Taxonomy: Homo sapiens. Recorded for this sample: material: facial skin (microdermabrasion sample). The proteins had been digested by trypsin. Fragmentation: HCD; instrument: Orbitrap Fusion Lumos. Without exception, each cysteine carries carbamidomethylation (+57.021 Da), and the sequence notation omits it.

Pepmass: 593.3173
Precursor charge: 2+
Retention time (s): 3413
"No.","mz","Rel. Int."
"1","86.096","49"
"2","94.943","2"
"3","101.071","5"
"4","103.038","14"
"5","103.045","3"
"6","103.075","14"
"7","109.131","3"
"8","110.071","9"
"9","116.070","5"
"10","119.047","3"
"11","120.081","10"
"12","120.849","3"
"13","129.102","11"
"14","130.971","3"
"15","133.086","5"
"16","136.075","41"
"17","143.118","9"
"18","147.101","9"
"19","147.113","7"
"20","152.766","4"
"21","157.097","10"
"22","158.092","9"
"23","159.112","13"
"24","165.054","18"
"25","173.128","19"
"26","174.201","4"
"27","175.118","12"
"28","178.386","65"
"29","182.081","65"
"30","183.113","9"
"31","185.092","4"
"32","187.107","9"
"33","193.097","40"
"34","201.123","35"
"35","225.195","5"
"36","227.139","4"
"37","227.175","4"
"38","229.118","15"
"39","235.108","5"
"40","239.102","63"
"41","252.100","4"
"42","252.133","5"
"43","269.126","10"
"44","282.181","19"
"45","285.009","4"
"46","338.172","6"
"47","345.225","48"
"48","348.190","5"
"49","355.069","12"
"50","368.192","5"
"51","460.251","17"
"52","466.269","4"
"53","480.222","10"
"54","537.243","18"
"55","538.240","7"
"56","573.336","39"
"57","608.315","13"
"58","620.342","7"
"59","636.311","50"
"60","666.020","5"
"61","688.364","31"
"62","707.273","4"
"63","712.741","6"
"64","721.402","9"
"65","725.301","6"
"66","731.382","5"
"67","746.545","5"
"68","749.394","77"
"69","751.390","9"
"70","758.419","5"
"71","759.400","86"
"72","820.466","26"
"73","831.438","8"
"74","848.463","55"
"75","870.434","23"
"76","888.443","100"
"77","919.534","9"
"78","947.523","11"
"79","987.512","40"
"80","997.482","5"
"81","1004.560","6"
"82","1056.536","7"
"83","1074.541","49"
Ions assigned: 182.081 [y1]; 239.102 [y2]; 338.172 [y3]; 480.222 [b4]; 537.243 [b5]; 269.126 [b5++]; 636.311 [b6]; 749.394 [b7]; 848.463 [b8]; 947.523 [b9]; 1004.560 [b10]; 731.382 [b7-H2O]; 831.438 [b8-NH3]; 987.512 [b10-NH3]; 608.315 [a6]; 721.402 [a7]; 820.466 [a8]; 919.534 [a9]; 86.096 [Imm-L/I]; 110.071 [Imm-H]; 136.075 [Imm-Y]
First choice: NLDHGVLVVGY 99%
Theoretical neutral mass: 1184.6190 Da; Precursor error: +0.9 ppm; Share of listed intensity explained: 39%; Bond coverage: 7 of 10; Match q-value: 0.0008; Organism: Homo sapiens; Precursor neutral mass: 1184.620 Da; Order taken from the database: N1-H4